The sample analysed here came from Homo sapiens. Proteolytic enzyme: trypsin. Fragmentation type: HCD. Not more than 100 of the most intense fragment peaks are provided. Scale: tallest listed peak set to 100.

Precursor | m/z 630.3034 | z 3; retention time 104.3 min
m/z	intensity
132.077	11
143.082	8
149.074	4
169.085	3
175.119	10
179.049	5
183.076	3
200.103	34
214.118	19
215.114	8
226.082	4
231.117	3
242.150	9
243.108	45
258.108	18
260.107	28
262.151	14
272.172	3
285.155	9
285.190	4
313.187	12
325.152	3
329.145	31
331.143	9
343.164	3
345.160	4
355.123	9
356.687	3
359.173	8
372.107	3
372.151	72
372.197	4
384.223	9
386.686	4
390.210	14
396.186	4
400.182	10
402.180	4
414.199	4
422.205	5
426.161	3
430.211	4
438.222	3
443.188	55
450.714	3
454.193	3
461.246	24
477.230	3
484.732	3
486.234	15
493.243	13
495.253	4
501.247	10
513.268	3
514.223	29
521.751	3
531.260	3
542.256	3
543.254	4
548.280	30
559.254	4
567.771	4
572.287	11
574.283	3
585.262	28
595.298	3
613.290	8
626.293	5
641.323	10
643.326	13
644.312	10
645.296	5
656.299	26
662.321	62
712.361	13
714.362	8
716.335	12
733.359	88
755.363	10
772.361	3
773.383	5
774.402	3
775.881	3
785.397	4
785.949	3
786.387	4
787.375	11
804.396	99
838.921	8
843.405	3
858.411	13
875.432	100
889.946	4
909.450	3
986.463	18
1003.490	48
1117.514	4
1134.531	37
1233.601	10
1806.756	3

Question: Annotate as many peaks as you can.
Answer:
- internal AA, 143.082
- y1, 175.119
- internal QA, 200.103
- internal AAA, 214.118
- a2, 215.114
- b2-NH3, 226.082
- internal VM, 231.117
- internal AAV, 242.150
- b2, 243.108
- internal QE, 258.108
- internal MQ, 260.107
- y2, 262.151
- internal AAAA, 285.155
- internal AAAV, 313.187
- internal QEA, 329.145
- internal MQA, 331.143
- internal EAAA, 343.164
- b3-NH3, 355.123
- internal VMQ, 359.173
- b3, 372.151
- y3-H2O, 372.197
- y3, 390.210
- internal QEAA, 400.182
- internal MQAA, 402.180
- b4-NH3, 426.161
- internal AVMQ, 430.211
- y9++, 438.222
- b4, 443.188
- y4, 461.246
- a5, 486.234
- y10-H2O++, 493.243
- b5, 514.223
- y5, 548.280
- y11-NH3++, 559.254
- y11++, 567.771
- b6, 585.262
- y6-H2O, 644.312
- y6-NH3, 645.296
- b7, 656.299
- y6, 662.321
- y7-NH3, 716.335
- y7, 733.359
- b8, 755.363
- y8-H2O, 786.387
- y8-NH3, 787.375
- y8, 804.396
- y9-NH3, 858.411
- y9, 875.432
- y10-NH3, 986.463
- y10, 1003.490
- y11-NH3, 1117.514
- y11, 1134.531
- y12, 1233.601

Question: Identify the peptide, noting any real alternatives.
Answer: [Carbamyl]-AQEAAAAVMQAAANSAQSR
Confidence in the match: confident
Could also be: none